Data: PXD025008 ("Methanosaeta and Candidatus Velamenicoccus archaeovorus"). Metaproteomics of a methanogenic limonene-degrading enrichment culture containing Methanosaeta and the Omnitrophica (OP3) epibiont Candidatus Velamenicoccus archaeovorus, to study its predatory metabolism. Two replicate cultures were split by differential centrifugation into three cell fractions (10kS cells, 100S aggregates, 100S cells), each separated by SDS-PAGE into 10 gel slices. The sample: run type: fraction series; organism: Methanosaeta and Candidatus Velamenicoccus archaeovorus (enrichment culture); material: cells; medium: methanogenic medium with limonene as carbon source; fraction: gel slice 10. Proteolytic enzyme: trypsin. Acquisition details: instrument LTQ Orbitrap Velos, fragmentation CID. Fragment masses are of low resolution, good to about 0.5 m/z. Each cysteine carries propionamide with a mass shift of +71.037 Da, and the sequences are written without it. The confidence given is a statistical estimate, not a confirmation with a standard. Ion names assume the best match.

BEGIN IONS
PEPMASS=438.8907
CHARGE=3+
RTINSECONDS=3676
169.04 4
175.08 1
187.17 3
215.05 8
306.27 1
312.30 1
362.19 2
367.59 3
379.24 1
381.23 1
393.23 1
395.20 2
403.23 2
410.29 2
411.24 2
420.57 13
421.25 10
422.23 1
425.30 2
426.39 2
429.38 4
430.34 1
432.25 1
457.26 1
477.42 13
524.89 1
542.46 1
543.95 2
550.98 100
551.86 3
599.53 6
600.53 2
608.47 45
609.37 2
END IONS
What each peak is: y(6)++ at 420.57 | y(7)++ +I at 477.42 | y(8)++ +F at 550.98 | y(9)++ +D at 608.47 | b(2) +VD at 215.05 | a(2) at 187.17
Suggested sequence: VDFINDWIHR [high, 99%]
Modifications: none
Formula: C61H87N17O16
Calculated monoisotopic mass: 1313.6517 Da
Precursor error: -1.1 ppm
Matched intensity: 74%
Cleavages seen: 4 of 9
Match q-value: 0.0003
Neutral mass: 1313.650 Da